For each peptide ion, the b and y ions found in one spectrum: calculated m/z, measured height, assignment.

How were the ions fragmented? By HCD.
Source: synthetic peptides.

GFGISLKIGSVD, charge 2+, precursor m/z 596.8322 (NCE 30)
134.045	11	y(1)+
205.097	29	b(2)+
233.113	10	y(2)+
262.119	61	b(3)+
320.145	2	y(3)+
375.203	7	b(4)+
462.235	5	b(5)+
490.251	10	y(5)+
575.319	4	b(6)+
618.346	27	y(6)+
703.414	2	b(7)+
731.430	20	y(7)+
816.498	4	b(8)+
818.462	100	y(8)+
873.519	2	b(9)+
931.546	8	y(9)+
960.551	10	b(10)+
988.567	31	y(10)+

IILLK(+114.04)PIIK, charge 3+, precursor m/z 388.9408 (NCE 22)
147.113	7	y(1)+
227.175	49	b(2)+
235.670	8	y(4)++
260.197	12	y(2)+
340.259	10	b(3)+
348.244	5	b(5)++
356.739	8	y(5)++
373.281	2	y(3)+
413.281	23	y(6)++
453.344	3	b(4)+
469.823	79	y(7)++
470.334	100	y(4)+
526.366	13	y(8)++
695.481	2	b(5)+
712.472	25	y(5)+
792.534	4	b(6)+
825.556	15	y(6)+
905.618	1	b(7)+
938.640	1	y(7)+

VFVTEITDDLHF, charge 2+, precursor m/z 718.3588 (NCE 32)
166.086	11	y(1)+
247.144	100	b(2)+
303.145	51	y(2)+
346.213	12	b(3)+
416.229	17	y(3)+
447.260	4	b(4)+
531.256	9	y(4)+
545.756	2	y(9)++
576.303	4	b(5)+
646.283	12	y(5)+
747.331	35	y(6)+
860.415	30	y(7)+
989.457	24	y(8)+
1090.505	65	y(9)+
1189.573	30	y(10)+
1336.642	4	y(11)+

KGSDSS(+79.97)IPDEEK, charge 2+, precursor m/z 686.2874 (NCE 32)
147.113	26	y(1)+
186.124	7	b(2)+
273.156	3	b(3)+
276.155	30	y(2)+
388.183	24	b(4)+
405.198	19	y(3)+
475.215	4	b(5)+
520.225	7	y(4)+
617.278	100	y(5)+
642.213	2	b(6)+
730.362	13	y(6)+
755.297	6	b(7)+
967.377	8	b(9)+
984.392	4	y(8)+
1096.419	8	b(10)+
1186.451	3	y(10)+
1225.462	6	b(11)+
1243.473	7	y(11)+

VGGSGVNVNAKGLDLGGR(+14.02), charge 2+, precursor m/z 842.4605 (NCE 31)
157.097	2	b(2)+
189.135	7	y(1)+
214.119	8	b(3)+
246.156	2	y(2)+
301.151	5	b(4)+
303.178	14	y(3)+
358.172	30	b(5)+
416.262	70	y(4)+
457.241	14	b(6)+
507.788	6	y(10)++
531.289	21	y(5)+
557.322	2	y(11)++
571.283	19	b(7)+
614.344	28	y(12)++
644.373	9	y(6)+
663.878	11	y(13)++
670.352	16	b(8)+
692.389	22	y(14)++
701.394	86	y(7)+
735.905	17	y(15)++
764.416	33	y(16)++
784.395	14	b(9)+
792.926	39	y(17)++
829.489	43	y(8)+
855.432	9	b(10)+
900.526	36	y(9)+
983.527	7	b(11)+
1014.569	100	y(10)+
1040.548	5	b(12)+
1113.637	34	y(11)+
1153.632	6	b(13)+
1227.680	60	y(12)+
1268.659	17	b(14)+
1326.749	4	y(13)+
1381.743	1	b(15)+
1383.770	5	y(14)+

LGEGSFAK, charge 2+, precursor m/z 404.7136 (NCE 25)
147.113	3	y(1)+
171.113	19	b(2)+
218.150	5	y(2)+
300.155	3	b(3)+
365.218	3	y(3)+
452.250	2	y(4)+
509.272	19	y(5)+
638.314	30	y(6)+
695.336	100	y(7)+

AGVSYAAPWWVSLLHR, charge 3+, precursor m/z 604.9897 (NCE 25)
129.066	4	b(2)+
175.119	5	y(1)+
228.134	22	b(3)+
312.178	7	y(2)+
313.193	1	y(5)++
315.166	13	b(4)+
362.727	2	y(6)++
425.262	7	y(3)+
455.767	3	y(7)++
478.230	4	b(5)+
538.346	4	y(4)+
548.806	3	y(8)++
549.267	3	b(6)+
597.333	95	y(9)++
620.304	2	b(7)+
625.378	23	y(5)+
632.851	48	y(10)++
668.370	55	y(11)++
724.446	16	y(6)+
749.901	46	y(12)++
793.417	100	y(13)++
842.952	3	y(14)++
871.462	4	y(15)++
903.436	1	b(9)+
910.526	11	y(7)+
1096.605	4	y(8)+
1193.658	24	y(9)+
1264.695	2	y(10)+

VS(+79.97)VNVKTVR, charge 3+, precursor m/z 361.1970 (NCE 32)
175.119	25	y(1)+
252.169	4	y(4)++
267.074	2	b(2)+
274.187	10	y(2)+
301.703	8	y(5)++
358.724	25	y(6)++
375.235	62	y(3)+
408.259	5	y(7)++
503.330	100	y(4)+
602.398	59	y(5)+
716.441	47	y(6)+
815.510	1	y(7)+

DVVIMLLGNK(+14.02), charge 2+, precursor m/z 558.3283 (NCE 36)
161.128	9	y(1)+
215.103	100	b(2)+
275.171	13	y(2)+
314.171	46	b(3)+
332.193	43	y(3)+
427.255	12	b(4)+
445.277	45	y(4)+
558.361	53	y(5)+
689.401	95	y(6)+
784.464	2	b(7)+
802.486	73	y(7)+
901.554	36	y(8)+

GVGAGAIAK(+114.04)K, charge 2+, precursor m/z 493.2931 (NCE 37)
147.113	89	y(1)+
157.097	68	b(2)+
214.119	95	b(3)+
389.251	96	y(2)+
460.288	100	y(3)+
573.372	68	y(4)+
644.409	37	y(5)+
701.430	72	y(6)+
772.468	32	y(7)+
829.489	67	y(8)+

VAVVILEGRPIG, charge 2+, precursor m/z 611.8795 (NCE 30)
171.113	45	b(2)+
270.181	86	b(3)+
286.176	17	y(3)+
369.250	39	b(4)+
371.216	2	y(7)++
427.758	3	y(8)++
442.277	5	y(4)+
469.295	3	b(9)++
482.334	16	b(5)+
499.299	48	y(5)+
595.418	4	b(6)+
628.341	62	y(6)+
741.425	100	y(7)+
854.509	94	y(8)+
937.583	14	b(9)+
953.578	48	y(9)+
1052.646	13	y(10)+
1123.683	4	y(11)+

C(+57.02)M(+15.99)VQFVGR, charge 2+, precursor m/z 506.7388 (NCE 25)
175.119	12	y(1)+
232.140	41	y(2)+
308.073	59	b(2)+
331.209	18	y(3)+
353.206	2	y(6)++
407.142	28	b(3)+
426.723	3	y(7)++
478.277	54	y(4)+
535.200	15	b(4)+
606.336	65	y(5)+
682.269	6	b(5)+
705.404	100	y(6)+
781.337	7	b(6)+
852.440	5	y(7)+